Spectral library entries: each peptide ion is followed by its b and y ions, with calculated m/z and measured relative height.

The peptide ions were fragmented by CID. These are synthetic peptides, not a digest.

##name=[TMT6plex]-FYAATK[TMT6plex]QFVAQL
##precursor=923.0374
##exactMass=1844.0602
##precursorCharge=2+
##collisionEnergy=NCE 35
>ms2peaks
377.239: 6% [b1] / 540.302: 6% [b2]
570.845: 6% [b6^2] / 577.334: 1% [y5]
582.353: 2% [y8^2] / 611.339: 9% [b3]
634.874: 12% [b7^2] / 653.390: 1% [y10^2]
682.376: 8% [b4] / 705.393: 3% [y6]
708.408: 55% [b8^2] / 734.922: 1% [y11^2]
757.942: 94% [b9^2] / 783.424: 5% [b5]
793.461: 67% [b10^2] / 857.490: 100% [b11^2]
1062.651: 3% [y7] / 1140.682: 5% [b6]
1163.699: 4% [y8] / 1234.736: 6% [y9]
1268.740: 3% [b7] / 1305.773: 4% [y10]
1415.809: 3% [b8] / 1468.836: 6% [y11]
1514.877: 3% [b9] / 1585.914: 2% [b10]
END

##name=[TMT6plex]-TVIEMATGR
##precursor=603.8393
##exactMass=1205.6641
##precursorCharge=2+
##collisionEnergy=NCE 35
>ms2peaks
175.119: 9% [y1] / 232.140: 3% [y2]
331.218: 28% [b1] / 332.658: 2% [y6^2]
333.188: 5% [y3] / 389.200: 2% [y7^2]
404.225: 8% [y4] / 430.286: 31% [b2]
438.734: 1% [y8^2] / 535.266: 89% [y5]
543.370: 32% [b3] / 664.308: 23% [y6]
672.413: 100% [b4] / 777.392: 43% [y7]
803.453: 38% [b5] / 874.491: 44% [b6]
876.461: 49% [y8] / 975.538: 17% [b7]
1032.560: 20% [b8]
END

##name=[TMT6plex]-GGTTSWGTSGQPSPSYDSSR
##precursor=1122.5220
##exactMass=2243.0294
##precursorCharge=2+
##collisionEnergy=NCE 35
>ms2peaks
344.213: 3% [b2] / 349.183: 24% [y3]
445.261: 9% [b3] / 464.210: 7% [y4]
546.308: 15% [b4] / 627.273: 5% [y5]
633.341: 22% [b5] / 634.281: 5% [y12^2]
806.355: 2% [y15^2] / 811.358: 39% [y7]
819.420: 22% [b6] / 876.441: 17% [b7]
898.390: 9% [y8] / 950.919: 3% [y18^2]
977.489: 37% [b8] / 979.430: 8% [y19^2]
995.443: 90% [y9] / 1064.521: 12% [b9]
1123.501: 1% [y10] / 1180.523: 18% [y11]
1249.601: 100% [b11] / 1267.555: 19% [y12]
1346.654: 3% [b12] / 1368.603: 6% [y13]
1425.624: 33% [y14] / 1433.686: 19% [b13]
1530.739: 1% [b14] / 1611.703: 8% [y15]
1617.771: 1% [b15] / 1698.735: 9% [y16]
1780.834: 3% [b16] / 1799.783: 3% [y17]
1895.861: 30% [b17] / 1900.831: 3% [y18]
1957.852: 2% [y19]
END

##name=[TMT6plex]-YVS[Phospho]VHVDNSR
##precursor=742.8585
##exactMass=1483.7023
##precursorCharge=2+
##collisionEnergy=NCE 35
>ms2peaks
262.151: 3% [y2] / 295.648: 2% [y5^2]
364.178: 1% [y6^2] / 376.194: 100% [y3]
393.234: 27% [b1] / 413.712: 2% [y7^2]
448.217: 3% [b5^2] / 491.221: 32% [y4]
492.302: 36% [b2] / 497.211: 1% [y8^2]
546.745: 4% [y9^2] / 555.265: 12% [b7^2]
590.289: 29% [y5] / 612.287: 7% [b8^2]
655.803: 16% [b9^2] / 659.300: 9% [b3]
727.348: 56% [y6] / 758.369: 2% [b4]
826.417: 66% [y7] / 895.428: 35% [b5]
993.415: 14% [y8] / 994.496: 49% [b6]
1092.483: 10% [y9] / 1109.523: 61% [b7]
1223.566: 6% [b8] / 1310.598: 4% [b9]
END

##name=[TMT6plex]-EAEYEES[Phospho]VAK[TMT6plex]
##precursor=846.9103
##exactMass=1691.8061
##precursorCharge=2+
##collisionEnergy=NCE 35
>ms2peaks
359.213: 13% [b1] / 376.276: 100% [y1]
430.250: 11% [b2] / 447.313: 40% [y2]
486.236: 4% [y6^2] / 546.381: 32% [y3]
559.292: 54% [b3] / 567.768: 6% [y7^2]
632.289: 7% [y8^2] / 667.808: 2% [y9^2]
713.380: 29% [y4] / 722.356: 29% [b4]
851.398: 12% [b5] / 971.465: 2% [y6]
980.441: 30% [b6] / 1134.528: 12% [y7]
1147.439: 7% [b7] / 1246.508: 8% [b8]
1263.571: 2% [y8] / 1317.545: 20% [b9]
1334.608: 12% [y9]
END

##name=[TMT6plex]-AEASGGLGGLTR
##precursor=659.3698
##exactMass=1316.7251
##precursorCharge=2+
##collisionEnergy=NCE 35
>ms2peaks
276.167: 2% [y2] / 301.207: 32% [b1]
337.203: 2% [y7^2] / 365.714: 2% [y8^2]
389.251: 2% [y3] / 430.250: 64% [b2]
446.272: 12% [y4] / 501.287: 29% [b3]
503.294: 17% [y5] / 588.319: 33% [b4]
616.378: 14% [y6] / 645.341: 26% [b5]
673.399: 10% [y7] / 702.362: 31% [b6]
730.421: 29% [y8] / 815.446: 41% [b7]
817.453: 42% [y9] / 872.468: 35% [b8]
888.490: 100% [y10] / 929.489: 49% [b9]
1017.532: 45% [y11] / 1042.573: 37% [b10]
1143.621: 40% [b11]
END

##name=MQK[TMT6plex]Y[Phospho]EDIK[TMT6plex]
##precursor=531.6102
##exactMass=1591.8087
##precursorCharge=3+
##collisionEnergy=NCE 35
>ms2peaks
245.184: 1% [y2^2] / 260.106: 5% [b2]
302.697: 1% [y3^2] / 309.186: 4% [b3^2]
376.276: 40% [y1] / 430.701: 17% [b4^2]
488.733: 20% [y5^2] / 489.360: 100% [y2]
495.222: 30% [b5^2] / 552.735: 31% [b6^2]
604.387: 72% [y3] / 609.277: 11% [b7^2]
617.364: 5% [b3] / 667.362: 35% [y6^2]
731.391: 2% [y7^2] / 733.429: 10% [y4]
860.394: 3% [b4] / 976.459: 2% [y5]
END

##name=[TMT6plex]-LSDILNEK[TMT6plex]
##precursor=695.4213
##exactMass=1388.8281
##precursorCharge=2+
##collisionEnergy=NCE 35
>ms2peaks
343.254: 13% [b1] / 376.276: 26% [y1]
430.286: 7% [b2] / 480.782: 1% [y6^2]
505.318: 11% [y2] / 545.313: 100% [b3]
619.361: 22% [y3] / 658.397: 24% [b4]
732.445: 26% [y4] / 771.481: 15% [b5]
845.529: 77% [y5] / 885.524: 11% [b6]
960.556: 11% [y6] / 1014.567: 19% [b7]
1047.588: 31% [y7]
END

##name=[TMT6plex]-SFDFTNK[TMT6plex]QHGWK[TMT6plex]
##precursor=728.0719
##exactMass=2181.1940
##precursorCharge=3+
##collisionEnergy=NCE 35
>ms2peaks
317.202: 4% [b1] / 376.276: 29% [y1]
378.721: 2% [y4^2] / 464.271: 5% [b2]
562.355: 13% [y2] / 579.298: 98% [b3]
619.377: 63% [y3] / 621.380: 19% [y6^2]
649.861: 35% [b7^2] / 678.401: 27% [y7^2]
713.890: 62% [b8^2] / 756.435: 35% [y4]
782.420: 41% [b9^2] / 802.459: 100% [y9^2]
810.930: 22% [b10^2] / 827.414: 4% [b5]
859.973: 35% [y10^2] / 884.494: 7% [y5]
903.970: 18% [b11^2] / 933.507: 22% [y11^2]
941.457: 5% [b6] / 1298.714: 27% [b7]
1426.773: 3% [b8]
END

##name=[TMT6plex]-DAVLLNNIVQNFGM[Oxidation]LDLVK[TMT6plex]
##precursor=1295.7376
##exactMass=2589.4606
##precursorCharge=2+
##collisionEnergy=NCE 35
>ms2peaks
376.276: 25% [y1] / 416.234: 17% [b2]
475.344: 17% [y2] / 515.303: 50% [b3]
588.428: 67% [y3] / 628.387: 67% [b4]
703.455: 25% [y4] / 741.471: 58% [b5]
816.539: 8% [y5] / 855.514: 42% [b6]
969.557: 58% [b7] / 1020.596: 42% [y7]
1082.641: 92% [b8] / 1167.665: 33% [y8]
1181.709: 100% [b9] / 1281.707: 25% [y9]
1309.768: 33% [b10] / 1409.766: 42% [y10]
1423.811: 33% [b11] / 1508.834: 67% [y11]
1570.879: 50% [b12] / 1621.918: 17% [y12]
1627.901: 8% [b13] / 1735.961: 33% [y13]
1774.936: 8% [b14] / 1850.004: 42% [y14]
1888.020: 8% [b15] / 1963.088: 25% [y15]
END